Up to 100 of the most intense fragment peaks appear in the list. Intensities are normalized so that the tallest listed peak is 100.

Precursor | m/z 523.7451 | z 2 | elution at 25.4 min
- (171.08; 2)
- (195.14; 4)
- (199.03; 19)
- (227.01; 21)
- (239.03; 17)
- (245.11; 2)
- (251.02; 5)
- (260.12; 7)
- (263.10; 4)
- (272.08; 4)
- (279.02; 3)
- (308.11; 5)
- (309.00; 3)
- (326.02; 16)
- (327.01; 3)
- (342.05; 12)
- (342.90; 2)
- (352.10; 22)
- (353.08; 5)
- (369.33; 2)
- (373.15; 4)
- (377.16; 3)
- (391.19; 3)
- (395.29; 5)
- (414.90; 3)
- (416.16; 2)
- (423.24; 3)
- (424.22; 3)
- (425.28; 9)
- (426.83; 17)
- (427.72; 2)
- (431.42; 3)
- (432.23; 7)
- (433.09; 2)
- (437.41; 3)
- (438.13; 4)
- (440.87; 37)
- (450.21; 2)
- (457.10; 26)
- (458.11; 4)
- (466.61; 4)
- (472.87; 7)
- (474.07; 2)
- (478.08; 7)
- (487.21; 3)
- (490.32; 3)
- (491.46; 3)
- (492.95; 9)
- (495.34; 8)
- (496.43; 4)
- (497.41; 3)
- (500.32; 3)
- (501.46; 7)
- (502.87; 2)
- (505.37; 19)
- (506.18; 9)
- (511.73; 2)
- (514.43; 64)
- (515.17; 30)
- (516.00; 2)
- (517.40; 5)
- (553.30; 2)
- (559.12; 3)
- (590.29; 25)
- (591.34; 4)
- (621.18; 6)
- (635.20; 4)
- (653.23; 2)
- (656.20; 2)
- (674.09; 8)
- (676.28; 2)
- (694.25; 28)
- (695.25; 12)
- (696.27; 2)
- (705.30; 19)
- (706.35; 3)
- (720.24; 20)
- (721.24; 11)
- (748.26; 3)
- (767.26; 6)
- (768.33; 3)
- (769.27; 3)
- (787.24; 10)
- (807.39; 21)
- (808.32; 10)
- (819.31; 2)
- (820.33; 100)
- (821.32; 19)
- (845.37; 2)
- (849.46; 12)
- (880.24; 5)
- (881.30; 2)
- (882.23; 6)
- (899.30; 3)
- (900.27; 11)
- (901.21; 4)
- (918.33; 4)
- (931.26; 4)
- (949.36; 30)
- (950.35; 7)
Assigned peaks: y2 +LK 260.12, y3 +L 373.15, y5 +GC[Carbamidomethyl] 590.29, y6 +D 705.30, y7 +D 820.33, y8 +E 949.36, b2 +PE 227.01, b3 +D 342.05, b4 +D 457.10, b6 +GC[Carbamidomethyl] 674.09, b7 +L 787.24, b8 +L 900.27, b6-H2O 656.20, a2 199.03, precursor-H2O^2 514.43, b4 isotope 458.11, y5 isotope 591.34, y6 isotope 706.35, y7 isotope 821.32, b8 isotope 901.21, y8 isotope 950.35
Sequences that fit:
1) PEDDGC[Carbamidomethyl]LLK: confident, 99%
Modified residues: carbamidomethylation on C6
Error: +0.6 ppm
Matched intensity: 43%
Neutral mass: 1045.476 Da
Stretches of unproven order: G5-C6

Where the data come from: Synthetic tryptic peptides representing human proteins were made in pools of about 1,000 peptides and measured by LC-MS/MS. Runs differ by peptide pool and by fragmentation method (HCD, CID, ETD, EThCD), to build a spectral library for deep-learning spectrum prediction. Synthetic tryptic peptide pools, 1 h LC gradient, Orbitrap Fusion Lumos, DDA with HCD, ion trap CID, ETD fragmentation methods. Sample details: run type: standard; material: synthetic tryptic peptide pool. Fragmentation used: CID. MS2 resolution: low (0.5 m/z tolerance). The peptides are synthetic standards.